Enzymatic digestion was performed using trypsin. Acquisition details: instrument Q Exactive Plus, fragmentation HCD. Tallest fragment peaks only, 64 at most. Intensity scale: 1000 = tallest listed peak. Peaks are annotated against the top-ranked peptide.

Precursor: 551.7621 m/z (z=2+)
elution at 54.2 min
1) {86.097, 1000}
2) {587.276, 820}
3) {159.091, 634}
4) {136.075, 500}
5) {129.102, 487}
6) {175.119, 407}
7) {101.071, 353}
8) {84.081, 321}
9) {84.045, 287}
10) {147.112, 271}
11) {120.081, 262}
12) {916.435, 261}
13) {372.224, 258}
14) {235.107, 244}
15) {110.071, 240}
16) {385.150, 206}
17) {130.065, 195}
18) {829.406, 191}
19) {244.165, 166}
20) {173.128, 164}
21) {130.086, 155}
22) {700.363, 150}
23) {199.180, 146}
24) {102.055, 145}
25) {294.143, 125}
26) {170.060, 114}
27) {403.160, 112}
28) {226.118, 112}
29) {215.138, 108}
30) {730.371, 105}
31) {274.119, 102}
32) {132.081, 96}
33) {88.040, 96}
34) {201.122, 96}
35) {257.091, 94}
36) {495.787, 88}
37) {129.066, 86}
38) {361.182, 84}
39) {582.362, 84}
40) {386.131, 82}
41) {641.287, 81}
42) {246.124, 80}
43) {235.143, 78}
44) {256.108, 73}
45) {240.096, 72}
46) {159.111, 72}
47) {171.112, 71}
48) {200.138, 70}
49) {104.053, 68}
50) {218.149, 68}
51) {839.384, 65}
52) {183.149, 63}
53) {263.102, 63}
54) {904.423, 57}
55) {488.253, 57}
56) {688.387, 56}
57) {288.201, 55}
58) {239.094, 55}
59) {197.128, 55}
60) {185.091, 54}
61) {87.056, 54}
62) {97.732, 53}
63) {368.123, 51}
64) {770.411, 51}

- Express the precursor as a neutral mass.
  Take the m/z, subtract 1.00728, multiply what remains by 2, and you get 1101.510 Da.

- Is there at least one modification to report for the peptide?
  Negative.

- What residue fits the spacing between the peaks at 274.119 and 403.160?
  The observed gap, 129.041, agrees with the residue mass of glutamate (E), 129.043.

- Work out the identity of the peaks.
  y1	175.119
y3	361.182
y5	587.276
y5 2+	294.143
y6	700.363
y7	829.406
y8	916.435
b2	274.119
b3	403.160
b2-H2O	256.108
b3-H2O	385.150
a2	246.124
E-H2O immonium	84.045
L/I immonium	86.097
D immonium	88.040
E immonium	102.055
W immonium	159.091

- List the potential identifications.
  WSEIPEADR
Confidence: secure, 99%

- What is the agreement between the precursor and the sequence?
  The calculated m/z equals 551.7618; accordingly, the error equals +0.5 ppm.